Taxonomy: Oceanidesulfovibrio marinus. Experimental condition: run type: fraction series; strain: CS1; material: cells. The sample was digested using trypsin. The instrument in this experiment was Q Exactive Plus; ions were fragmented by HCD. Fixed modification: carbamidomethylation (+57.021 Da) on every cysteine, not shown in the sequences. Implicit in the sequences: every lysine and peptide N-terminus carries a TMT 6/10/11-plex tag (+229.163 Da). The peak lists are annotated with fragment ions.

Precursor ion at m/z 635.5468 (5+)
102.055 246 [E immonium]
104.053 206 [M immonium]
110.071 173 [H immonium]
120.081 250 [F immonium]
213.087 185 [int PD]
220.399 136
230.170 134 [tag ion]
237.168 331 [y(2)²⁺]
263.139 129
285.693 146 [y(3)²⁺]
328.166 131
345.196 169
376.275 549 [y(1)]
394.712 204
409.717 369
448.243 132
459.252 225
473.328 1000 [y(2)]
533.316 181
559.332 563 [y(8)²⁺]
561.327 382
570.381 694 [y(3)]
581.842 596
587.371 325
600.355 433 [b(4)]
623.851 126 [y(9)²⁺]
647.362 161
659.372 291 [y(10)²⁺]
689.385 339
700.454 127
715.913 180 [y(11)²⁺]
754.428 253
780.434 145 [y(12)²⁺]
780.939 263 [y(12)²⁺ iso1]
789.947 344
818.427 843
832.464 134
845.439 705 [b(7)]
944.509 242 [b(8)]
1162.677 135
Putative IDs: {"AVAEMGGVPDPFTLELAEPEALHPPK": "90%"}
Modifications: only the fixed ones
Calculated mass: 3172.6884 Da
Share of listed intensity explained: 56%
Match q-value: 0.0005
Measured neutral mass: 3172.698 Da
Stretches of unproven order: A1-E4, M5-G7, P9-L14, P19-H23